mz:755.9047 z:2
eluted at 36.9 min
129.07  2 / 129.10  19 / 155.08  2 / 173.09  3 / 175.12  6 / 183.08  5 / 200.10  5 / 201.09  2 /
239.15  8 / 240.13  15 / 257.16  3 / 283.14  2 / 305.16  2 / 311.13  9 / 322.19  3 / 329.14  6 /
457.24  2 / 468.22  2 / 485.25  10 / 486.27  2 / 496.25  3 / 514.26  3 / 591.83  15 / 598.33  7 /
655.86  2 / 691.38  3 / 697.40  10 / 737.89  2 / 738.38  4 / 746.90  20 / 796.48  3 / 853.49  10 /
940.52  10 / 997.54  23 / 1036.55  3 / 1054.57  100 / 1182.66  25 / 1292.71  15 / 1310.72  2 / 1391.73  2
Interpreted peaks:
y1	175.12
y2	322.19
y3	485.25
y4	598.33
y5	697.40
y7	853.49
y8	940.52
y9	997.54
y10	1054.57
y11	1182.66
y11 2+	591.83
y12	1310.72
y12 2+	655.86
y13 2+	691.38
b2	201.09
b3	329.14
b4	457.24
b5	514.26
y2-NH3	305.16
y3-NH3	468.22
y10-H2O	1036.55
y12-H2O	1292.71
b2-H2O	183.08
b3-H2O	311.13
b5-H2O	496.25
a2	173.09
a5	486.27
precursor-H2O 2+	746.90
int. AQ	200.10
int. QK	257.16
Best match: EAQKGGSGVVIYFR
Confidence: high, 99%
Other possibilities: n/a
Error: +0.6 ppm
Protein match: GTP cyclohydrolase II (SMACR_07018, A0A8S8ZCW7)
Location: 364-377
Taxon: Sordaria macrospora
Measured neutral mass: 1509.795 Da
Residues whose order the peaks leave open: G8-V9

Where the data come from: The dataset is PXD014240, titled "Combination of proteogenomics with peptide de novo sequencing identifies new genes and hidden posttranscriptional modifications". Organism(s): Sordaria macrospora. Sample conditions: strain: R19027 (wild type); genotype: wild type; genome: PRJNA391581; material: mycelium; time: 7 days; medium: BMM liquid medium; method: trypsin digestion, pH 8. Proteins were proteolysed with trypsin.